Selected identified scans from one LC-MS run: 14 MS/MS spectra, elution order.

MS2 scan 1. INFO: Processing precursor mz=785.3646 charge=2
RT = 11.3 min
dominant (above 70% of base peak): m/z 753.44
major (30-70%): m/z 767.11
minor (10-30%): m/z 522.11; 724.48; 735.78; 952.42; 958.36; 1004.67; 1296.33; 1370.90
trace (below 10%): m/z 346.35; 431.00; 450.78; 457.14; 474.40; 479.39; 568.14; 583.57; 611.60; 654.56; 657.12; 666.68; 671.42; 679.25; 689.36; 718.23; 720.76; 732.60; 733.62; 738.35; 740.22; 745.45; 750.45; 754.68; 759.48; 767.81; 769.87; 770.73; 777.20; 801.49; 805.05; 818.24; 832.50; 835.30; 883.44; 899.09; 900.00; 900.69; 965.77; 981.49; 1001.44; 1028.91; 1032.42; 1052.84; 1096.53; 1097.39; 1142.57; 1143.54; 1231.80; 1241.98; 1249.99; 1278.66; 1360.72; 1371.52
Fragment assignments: y3 +AQK 346.35 | y4 +Q 474.40 | y9 1142.57 | b6 671.42 | b8 +YM(+15.99) 981.49 | b9 +D 1096.53 | b11-NH3 1278.66 | b9 isotope 1097.39 | y9 isotope 1143.54
Best candidate: AKEVNEYM(+15.99)DQAQK
Match confidence: 0.90

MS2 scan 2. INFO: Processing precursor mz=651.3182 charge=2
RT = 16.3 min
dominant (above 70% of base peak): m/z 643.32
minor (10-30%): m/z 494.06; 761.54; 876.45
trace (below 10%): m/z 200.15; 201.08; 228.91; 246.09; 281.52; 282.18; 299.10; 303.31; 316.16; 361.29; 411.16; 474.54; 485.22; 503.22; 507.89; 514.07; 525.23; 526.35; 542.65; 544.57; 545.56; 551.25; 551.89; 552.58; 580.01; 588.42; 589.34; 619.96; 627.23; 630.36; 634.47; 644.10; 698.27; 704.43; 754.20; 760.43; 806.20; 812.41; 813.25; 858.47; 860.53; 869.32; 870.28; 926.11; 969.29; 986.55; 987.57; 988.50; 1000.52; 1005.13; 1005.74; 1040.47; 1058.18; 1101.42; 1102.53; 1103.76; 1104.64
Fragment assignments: y6 760.43 | y8 +PE 986.55 | y8++ 494.06 | y9 +D 1101.42 | y9++ 551.25 | b6 643.32 | b8-NH3 869.32 | b8-NH3 isotope 870.28 | y8 isotope 987.57 | y9 isotope 1102.53
Best candidate: TVDPETDQIQR
Match confidence: 0.95

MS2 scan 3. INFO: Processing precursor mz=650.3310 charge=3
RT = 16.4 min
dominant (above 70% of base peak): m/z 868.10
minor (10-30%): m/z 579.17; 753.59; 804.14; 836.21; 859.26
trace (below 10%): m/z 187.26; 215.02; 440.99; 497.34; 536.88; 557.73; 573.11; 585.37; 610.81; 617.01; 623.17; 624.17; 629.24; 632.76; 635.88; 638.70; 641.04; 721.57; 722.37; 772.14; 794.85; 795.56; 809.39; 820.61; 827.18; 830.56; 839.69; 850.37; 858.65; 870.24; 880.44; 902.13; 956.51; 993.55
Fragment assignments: y5 722.37 | y6 +S 809.39 | y7 +A 880.44 | y8++ +I 497.34 | y13++ 753.59 | y14++ +T 804.14 | y15++ +A 839.69 | y16++ +G 868.10 | y16+++ 579.17 | y17+++ +L 617.01 | b10 956.51 | b17++ 902.13 | a2 187.26 | y16-H2O++ or y16-NH3++ 859.26
Best candidate: TLGATPSKAEIASHQM(+15.99)YK
Match confidence: 0.99

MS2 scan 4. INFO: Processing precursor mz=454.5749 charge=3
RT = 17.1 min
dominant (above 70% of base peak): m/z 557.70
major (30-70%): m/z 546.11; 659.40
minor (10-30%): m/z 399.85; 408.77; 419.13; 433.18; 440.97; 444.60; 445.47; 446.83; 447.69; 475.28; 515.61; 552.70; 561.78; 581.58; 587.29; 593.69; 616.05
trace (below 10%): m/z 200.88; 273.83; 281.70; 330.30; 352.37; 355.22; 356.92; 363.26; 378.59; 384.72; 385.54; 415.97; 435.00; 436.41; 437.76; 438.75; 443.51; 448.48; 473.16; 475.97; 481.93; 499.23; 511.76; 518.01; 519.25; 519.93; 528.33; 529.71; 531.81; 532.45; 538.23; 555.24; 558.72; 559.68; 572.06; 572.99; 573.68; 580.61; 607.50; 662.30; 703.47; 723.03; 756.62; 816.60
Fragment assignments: y4 475.28 | y5 +A 546.11 | y5++ 273.83 | y6 +I 659.40 | y11++ 616.05 | b6 703.47 | b6++ 352.37 | b7 +I 816.60 | b7++ 408.77 | b8++ +A 444.60 | b10++ +QE 572.99 | y5-H2O 528.33 | b7-H2O++ 399.85
Best candidate: MKTDVQIAQEAK
Match confidence: 0.99

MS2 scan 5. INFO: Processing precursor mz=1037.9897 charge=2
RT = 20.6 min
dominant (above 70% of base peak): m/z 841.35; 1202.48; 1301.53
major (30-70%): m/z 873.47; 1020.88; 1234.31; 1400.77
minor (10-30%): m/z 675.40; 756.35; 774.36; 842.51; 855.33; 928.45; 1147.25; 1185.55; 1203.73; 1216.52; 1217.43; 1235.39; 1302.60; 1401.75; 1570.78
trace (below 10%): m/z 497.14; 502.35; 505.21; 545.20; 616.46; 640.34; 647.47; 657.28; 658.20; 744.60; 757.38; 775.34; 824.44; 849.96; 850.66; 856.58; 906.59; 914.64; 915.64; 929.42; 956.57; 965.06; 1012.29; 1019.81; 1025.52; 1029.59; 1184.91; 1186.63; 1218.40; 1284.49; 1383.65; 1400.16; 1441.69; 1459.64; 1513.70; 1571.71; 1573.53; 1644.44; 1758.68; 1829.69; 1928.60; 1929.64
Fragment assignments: y5 502.35 | y6 +N 616.46 | y8 +GA 744.60 | y9 +P 841.35 | y10 +S 928.45 | y12 +C(+57.02)N 1202.48 | y13 +V 1301.53 | y14 +V 1400.77 | y15 +I 1513.70 | y16 +G 1570.78 | y17++ +Q 849.96 | y18++ +E 914.64 | b4 505.21 | b6 +GI 675.40 | b7 +V 774.36 | b8 +V 873.47 | b10 +C(+57.02)N 1147.25 | b11 +S 1234.31 | b14 +PGA 1459.64 | b15 +N 1573.53 | b17 +AN 1758.68 | b18 +A 1829.69 | y9-NH3 824.44 | y11-NH3 1025.52 | y12-NH3 1185.55 | y13-NH3 1284.49 | y14-NH3 1383.65 | b5-NH3 545.20 | b6-H2O 657.28 | b7-H2O 756.35 | b8-H2O 855.33 | b11-H2O 1216.52 | b11-NH3 1217.43 | b14-H2O 1441.69 | b7 isotope 775.34 | y9 isotope 842.51 | y10 isotope 929.42 | y12-NH3 isotope 1186.63 | b11-NH3 isotope 1218.40 | b11 isotope 1235.39 | y13 isotope 1302.60 | y14 isotope 1401.75 | y16 isotope 1571.71
Best candidate: C(+57.02)SEQGIVVC(+57.02)NSPGANANAVK
Match confidence: 0.99

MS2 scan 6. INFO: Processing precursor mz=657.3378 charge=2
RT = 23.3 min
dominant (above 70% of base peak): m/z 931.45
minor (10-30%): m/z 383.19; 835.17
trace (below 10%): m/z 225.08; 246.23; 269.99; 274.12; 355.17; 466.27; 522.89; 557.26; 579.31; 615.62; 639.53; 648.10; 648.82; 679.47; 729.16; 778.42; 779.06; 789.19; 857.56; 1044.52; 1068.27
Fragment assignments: y2 +AR 246.23 | y8 931.45 | y8++ 466.27 | y9 +I 1044.52 | y9++ 522.89 | y10++ +L 579.31 | b3 +GVL 269.99 | b4 +I 383.19 | b8-NH3 835.17 | a4 355.17
Best candidate: GVLIPENETDAR
Match confidence: 0.90

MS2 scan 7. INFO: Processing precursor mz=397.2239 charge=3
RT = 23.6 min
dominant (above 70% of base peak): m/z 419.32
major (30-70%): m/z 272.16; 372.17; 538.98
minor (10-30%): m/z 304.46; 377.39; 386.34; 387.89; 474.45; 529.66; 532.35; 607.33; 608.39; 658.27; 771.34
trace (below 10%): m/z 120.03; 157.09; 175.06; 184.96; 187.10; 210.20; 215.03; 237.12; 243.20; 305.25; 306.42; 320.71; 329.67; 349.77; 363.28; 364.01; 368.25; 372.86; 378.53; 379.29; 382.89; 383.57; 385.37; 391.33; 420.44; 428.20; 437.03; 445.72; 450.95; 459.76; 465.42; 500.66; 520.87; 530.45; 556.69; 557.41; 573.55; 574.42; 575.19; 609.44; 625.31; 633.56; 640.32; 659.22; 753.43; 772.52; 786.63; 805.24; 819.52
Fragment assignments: y1 +R 175.06 | y2 +P 272.16 | y3 +F 419.32 | y4 +L 532.35 | y7 +GET 819.52 | y8++ +K 474.45 | y9++ +E 538.98 | b2 +IE 243.20 | b4 +KG 428.20 | b5 +E 557.41 | b6 +T 658.27 | b7 +L 771.34 | b7++ 386.34 | b8++ +F 459.76 | b7-H2O++ 377.39 | immonium F 120.03 | y3 isotope 420.44 | b6 isotope 659.22 | b7 isotope 772.52
Best candidate: IEKGETLFPR
Match confidence: 0.99

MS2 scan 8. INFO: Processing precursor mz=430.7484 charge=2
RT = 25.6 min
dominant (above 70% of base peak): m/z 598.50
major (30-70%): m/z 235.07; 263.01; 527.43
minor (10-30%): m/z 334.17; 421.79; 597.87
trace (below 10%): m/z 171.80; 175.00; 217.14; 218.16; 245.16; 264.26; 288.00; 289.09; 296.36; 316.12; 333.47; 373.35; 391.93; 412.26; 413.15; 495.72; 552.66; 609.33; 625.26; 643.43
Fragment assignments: y5 527.43 | y6 +A 598.50 | b2 +DF 263.01 | b3 +A 334.17 | b6 +PVI 643.43 | b3-H2O 316.12 | b4-H2O 413.15 | a2 235.07 | parent-H2O++ 421.79
Best candidate: DFAPVIAK
Match confidence: 0.99

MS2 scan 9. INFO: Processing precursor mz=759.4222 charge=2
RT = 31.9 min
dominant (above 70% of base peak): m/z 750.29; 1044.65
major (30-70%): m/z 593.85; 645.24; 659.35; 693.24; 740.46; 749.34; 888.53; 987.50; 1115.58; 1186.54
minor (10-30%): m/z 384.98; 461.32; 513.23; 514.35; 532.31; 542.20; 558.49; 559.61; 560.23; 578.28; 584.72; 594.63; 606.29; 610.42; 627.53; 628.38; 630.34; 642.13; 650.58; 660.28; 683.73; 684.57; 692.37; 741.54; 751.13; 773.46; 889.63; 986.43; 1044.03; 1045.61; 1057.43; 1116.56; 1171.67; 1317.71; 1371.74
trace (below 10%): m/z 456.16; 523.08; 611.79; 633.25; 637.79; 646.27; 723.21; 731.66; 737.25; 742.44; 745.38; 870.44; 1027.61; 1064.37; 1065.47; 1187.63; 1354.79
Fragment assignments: y4 461.32 | y5 +A 532.31 | y6 +L 645.24 | y7 +K 773.46 | y8 +D 888.53 | y9 +V 987.50 | y10 +G 1044.65 | y11 +A 1115.58 | y11++ 558.49 | y12 +A 1186.54 | y12++ 593.85 | y13 +M 1317.71 | y13++ 659.35 | b7 630.34 | b8 +D 745.38 | b10 +KL 986.43 | b11 +A 1057.43 | b12 +N 1171.67 | b14 +TV 1371.74 | y8-H2O 870.44 | y10-NH3 1027.61 | b4-H2O 384.98 | b5-H2O 456.16 | b6-H2O 513.23 | parent-H2O++ 750.29 | y6 isotope 646.27 | y8 isotope 889.63 | y10 isotope 1045.61 | y11 isotope 1116.56 | y12 isotope 1187.63
Best candidate: SLMAAGVDKLANTVK
Match confidence: 0.99

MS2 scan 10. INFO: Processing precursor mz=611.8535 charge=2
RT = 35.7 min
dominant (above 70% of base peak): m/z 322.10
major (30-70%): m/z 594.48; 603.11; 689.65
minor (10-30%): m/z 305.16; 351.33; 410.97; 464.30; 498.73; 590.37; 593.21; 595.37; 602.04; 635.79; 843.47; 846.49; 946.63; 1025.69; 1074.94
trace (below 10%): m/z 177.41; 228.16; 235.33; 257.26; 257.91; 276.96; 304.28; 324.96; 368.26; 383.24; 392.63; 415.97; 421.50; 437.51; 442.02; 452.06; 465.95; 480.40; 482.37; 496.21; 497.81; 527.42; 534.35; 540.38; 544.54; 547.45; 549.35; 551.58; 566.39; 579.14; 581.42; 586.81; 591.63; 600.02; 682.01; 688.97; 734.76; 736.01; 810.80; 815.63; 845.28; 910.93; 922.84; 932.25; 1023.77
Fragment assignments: y6 590.37 | y7 +V 689.65 | y10 +SGI 946.63 | b5 534.35 | b4 or y9-H2O++ 421.50 | parent-H2O++ 603.11
Best candidate: YLSGIVAGLTTK
Match confidence: 0.85
Other candidates: other (0.15)

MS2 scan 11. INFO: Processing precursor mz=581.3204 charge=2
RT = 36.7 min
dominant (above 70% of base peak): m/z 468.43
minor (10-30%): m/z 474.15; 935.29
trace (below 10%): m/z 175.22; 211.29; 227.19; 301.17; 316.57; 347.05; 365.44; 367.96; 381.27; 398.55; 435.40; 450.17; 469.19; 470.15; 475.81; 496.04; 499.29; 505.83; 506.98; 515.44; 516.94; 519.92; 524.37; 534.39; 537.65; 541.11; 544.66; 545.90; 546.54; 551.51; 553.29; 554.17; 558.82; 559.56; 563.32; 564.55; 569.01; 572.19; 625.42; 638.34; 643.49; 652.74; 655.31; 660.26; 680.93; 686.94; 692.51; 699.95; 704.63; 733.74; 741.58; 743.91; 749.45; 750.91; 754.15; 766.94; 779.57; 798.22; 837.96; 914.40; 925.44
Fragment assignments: y8 935.29 | y8++ 468.43 | b2 +LL 227.19 | parent-H2O++ 572.19
Best candidate: LLPAEMVNFK
Match confidence: 0.98

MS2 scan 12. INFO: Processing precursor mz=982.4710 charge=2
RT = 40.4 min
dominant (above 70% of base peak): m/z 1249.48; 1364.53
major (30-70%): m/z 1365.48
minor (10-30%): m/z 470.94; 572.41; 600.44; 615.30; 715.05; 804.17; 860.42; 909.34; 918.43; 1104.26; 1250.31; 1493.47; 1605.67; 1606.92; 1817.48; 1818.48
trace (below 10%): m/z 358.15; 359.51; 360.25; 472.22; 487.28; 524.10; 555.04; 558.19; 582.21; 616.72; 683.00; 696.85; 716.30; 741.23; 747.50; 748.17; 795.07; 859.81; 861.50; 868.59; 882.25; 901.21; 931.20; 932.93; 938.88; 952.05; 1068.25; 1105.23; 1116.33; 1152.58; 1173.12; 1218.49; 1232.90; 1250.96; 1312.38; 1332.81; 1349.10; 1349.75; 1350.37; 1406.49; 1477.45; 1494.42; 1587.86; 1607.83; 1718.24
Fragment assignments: y4 487.28 | y5 +A 558.19 | y6 +G 615.30 | y8 +NM 860.42 | y10 +YE 1152.58 | y11 +P 1249.48 | y12 +D 1364.53 | y12++ 683.00 | y13 +E 1493.47 | y13++ 747.50 | y14 +L 1606.92 | y14++ 804.17 | y15++ +E 868.59 | b3 +DIE 358.15 | b4 +L 470.94 | b5 +E 600.44 | b6 +D 715.05 | b9 +PYE 1104.26 | b10 +N 1218.49 | b12 +MG 1406.49 | b13 +A 1477.45 | b14 +Q 1605.67 | b16 +LV 1817.48 | b5-H2O 582.21 | y8 isotope 861.50 | b9 isotope 1105.23 | y11 isotope 1250.31 | y12 isotope 1365.48 | y13 isotope 1494.42 | y14 isotope 1607.83 | b16 isotope 1818.48
Best candidate: DIELEDPYENMGAQLVK
Match confidence: 0.99

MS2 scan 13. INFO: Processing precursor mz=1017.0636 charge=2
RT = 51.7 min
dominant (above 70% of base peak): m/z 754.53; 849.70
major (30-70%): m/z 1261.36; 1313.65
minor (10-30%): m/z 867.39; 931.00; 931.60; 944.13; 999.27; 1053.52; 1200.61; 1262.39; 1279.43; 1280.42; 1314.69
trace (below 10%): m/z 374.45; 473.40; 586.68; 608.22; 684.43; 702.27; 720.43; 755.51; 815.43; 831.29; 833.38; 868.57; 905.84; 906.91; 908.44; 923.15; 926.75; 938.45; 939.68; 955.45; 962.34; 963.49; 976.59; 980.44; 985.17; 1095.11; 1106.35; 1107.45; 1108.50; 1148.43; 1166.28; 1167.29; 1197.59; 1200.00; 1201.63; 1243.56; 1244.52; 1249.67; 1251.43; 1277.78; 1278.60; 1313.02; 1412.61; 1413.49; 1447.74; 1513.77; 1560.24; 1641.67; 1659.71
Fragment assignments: y8 754.53 | y9 +I 867.39 | y10 +A 938.45 | y11 +D 1053.52 | y12 +M(+15.99) 1200.61 | y13 +L 1313.65 | y14 +V 1412.61 | y15 +T 1513.77 | y17++ +PS 849.70 | y18++ +Y 931.00 | b8 833.38 | b9 +M(+15.99) 980.44 | b11 +DA 1166.28 | b12 +I 1279.43 | b16 1659.71 | b7-H2O 702.27 | b8-H2O 815.43 | b9-H2O 962.34 | b11-H2O 1148.43 | b12-H2O 1261.36 | b16-H2O 1641.67 | y8 isotope 755.51 | y9 isotope 868.57 | b11 isotope 1167.29 | y12 isotope 1201.63 | b12-H2O isotope 1262.39 | b12 isotope 1280.42 | y13 isotope 1314.69 | y14 isotope 1413.49
Best candidate: ATYPSTVLM(+15.99)DAIPALVAGVK
Match confidence: 0.90

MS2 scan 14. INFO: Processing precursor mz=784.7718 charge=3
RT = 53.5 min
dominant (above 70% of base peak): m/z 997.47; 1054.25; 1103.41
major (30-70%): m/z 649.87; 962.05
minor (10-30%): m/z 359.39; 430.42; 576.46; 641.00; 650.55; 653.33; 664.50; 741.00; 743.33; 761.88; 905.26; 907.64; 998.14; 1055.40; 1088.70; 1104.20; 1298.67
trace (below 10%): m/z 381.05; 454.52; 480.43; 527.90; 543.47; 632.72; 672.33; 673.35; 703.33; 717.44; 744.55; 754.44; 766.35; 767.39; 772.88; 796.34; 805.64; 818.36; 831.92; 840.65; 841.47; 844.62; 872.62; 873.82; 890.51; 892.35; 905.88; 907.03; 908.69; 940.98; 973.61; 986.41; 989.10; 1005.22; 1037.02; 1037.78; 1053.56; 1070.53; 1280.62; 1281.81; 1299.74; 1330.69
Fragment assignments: y3 +LVK 359.39 | y4 +A 430.42 | y5 +L 543.47 | y8 +EAE 872.62 | y9 +T 973.61 | y10 +D 1088.70 | y12++ +PL 649.87 | b5 480.43 | b7 +AI 664.50 | b9 +NE 907.64 | b11++ +FP 576.46 | b14++ +LDT 741.00 | b15++ +E 805.64 | b18++ +AEL 962.05 | b19++ +A 997.47 | b20++ +L 1054.25 | b21++ +V 1103.41 | y12-H2O++ 641.00 | b9-NH3 890.51 | b9 isotope 908.69
Best candidate: LPAVVAINEFPLDTEAELALVK
Match confidence: 0.99

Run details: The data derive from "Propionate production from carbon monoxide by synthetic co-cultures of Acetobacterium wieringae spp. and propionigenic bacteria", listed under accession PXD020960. Organisms in this study: Acetobacterium wieringae and Anaerotignum neopropionicum DSM 3847. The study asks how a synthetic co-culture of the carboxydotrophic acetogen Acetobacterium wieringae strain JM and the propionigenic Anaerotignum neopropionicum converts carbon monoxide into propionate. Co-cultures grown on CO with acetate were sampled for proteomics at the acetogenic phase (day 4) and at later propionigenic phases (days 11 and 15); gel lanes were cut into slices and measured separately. Recorded for this sample: strain: Acetobacterium wieringae strain JM + Anaerotignum neopropionicum DSM 3847; material: cell pellet; treatment: carbon monoxide with 20 mM acetate; medium: basal medium with 1 mM formate, 0.1 g/L yeast extract, 20 mM acetate, CO/N2/CO2 (50:30:20) headspace; time: day 15; extract: SDS lysate, in-gel trypsin digest; fraction: gel slice 2. Cleavage enzyme: trypsin. Instrument and fragmentation method: LTQ Orbitrap, CID. Fragment masses are of low resolution, good to about 0.5 m/z.